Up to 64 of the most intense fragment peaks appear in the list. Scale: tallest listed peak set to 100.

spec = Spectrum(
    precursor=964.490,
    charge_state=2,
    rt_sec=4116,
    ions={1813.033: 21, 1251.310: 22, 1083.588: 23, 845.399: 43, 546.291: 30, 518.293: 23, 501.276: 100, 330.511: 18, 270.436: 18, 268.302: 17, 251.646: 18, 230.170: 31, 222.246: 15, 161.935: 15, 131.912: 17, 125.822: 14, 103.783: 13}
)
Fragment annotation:
501.276: y4
1083.588: y10
546.291: b3
845.399: b6
518.293: a3
230.170: intact tag
Match: (+229.16)-MGQPSDPTAVVDPQTR, probability 60%; or anything else, probability 40%
Measured neutral mass: 1926.965 Da

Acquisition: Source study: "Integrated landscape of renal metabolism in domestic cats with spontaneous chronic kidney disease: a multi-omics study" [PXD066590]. In terms of species, the sample is from Felis catus. Sample details: material: kidney cortex. enzyme=trypsin. Run on Orbitrap Fusion Lumos.